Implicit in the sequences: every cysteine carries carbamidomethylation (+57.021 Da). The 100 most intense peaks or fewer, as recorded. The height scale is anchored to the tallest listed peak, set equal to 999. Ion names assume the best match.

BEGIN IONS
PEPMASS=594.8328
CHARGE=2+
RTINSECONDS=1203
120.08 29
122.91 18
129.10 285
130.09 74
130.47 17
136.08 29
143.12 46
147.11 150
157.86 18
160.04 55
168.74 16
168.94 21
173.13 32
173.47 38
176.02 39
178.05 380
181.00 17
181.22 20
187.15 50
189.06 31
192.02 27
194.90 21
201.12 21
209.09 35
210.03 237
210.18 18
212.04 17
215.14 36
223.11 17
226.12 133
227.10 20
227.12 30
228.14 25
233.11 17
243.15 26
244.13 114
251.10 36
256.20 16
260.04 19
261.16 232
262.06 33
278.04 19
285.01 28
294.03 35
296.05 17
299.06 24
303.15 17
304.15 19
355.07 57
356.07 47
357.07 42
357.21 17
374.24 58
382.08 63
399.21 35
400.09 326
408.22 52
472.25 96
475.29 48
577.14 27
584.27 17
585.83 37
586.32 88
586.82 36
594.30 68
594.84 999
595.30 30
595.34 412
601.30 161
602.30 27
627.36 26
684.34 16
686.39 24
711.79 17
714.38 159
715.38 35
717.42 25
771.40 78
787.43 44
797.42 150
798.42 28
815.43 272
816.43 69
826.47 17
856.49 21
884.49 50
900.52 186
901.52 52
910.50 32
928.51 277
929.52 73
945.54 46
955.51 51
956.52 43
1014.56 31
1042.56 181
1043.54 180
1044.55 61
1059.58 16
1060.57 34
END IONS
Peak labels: y1 +K at 147.11, y2 +N at 261.16, y3 +L at 374.24, y4 +T at 475.29, y6 +EI at 717.42, y8 +LD at 945.54, b4 at 472.25, b5 +E at 601.30, b6 +I at 714.38, b7 +T at 815.43, b7++ at 408.22, b8 +L at 928.51, b9 +N at 1042.56, y1-H2O at 129.10, y1-NH3 at 130.09, y2-H2O at 243.15, y2-NH3 at 244.13, y3-NH3 at 357.21, b2-NH3 at 227.12, b5-NH3 at 584.27, b7-H2O at 797.42, b7-H2O++ at 399.21, b8-H2O at 910.50, a6 at 686.39, a7 at 787.43, a8 at 900.52, a9 at 1014.56, precursor-H2O++ at 585.83, precursor-NH3++ at 586.32, precursor++ at 594.84, int IT-CO at 187.15, int IT at 215.14, int LN at 228.14, precursor-NH3++ isotope at 586.82, precursor++ isotope at 595.34, b5 isotope at 602.30, b6 isotope at 715.38, b7-H2O isotope at 798.42, b7 isotope at 816.43, a8 isotope at 901.52, b8 isotope at 929.52
Best match: SRLDEITLNK
Confidence: very high
Modified residues: none
Chemical formula: C50H89N15O18
Backbone bonds with an ion: 7 of 9
Precursor neutral mass: 1187.651 Da
Order not shown by the fragments: S1-R2, L3-D4

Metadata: Species sampled: Candidatus Kuenenia stuttgartensis. Experimental condition: run type: fraction series; strain: CSTR1; material: cell extract; extract: size exclusion fraction F4 (0.5 mL); fraction: F4. The sample was digested using trypsin. The mass spectrometer used was Orbitrap Fusion, with HCD as the fragmentation method.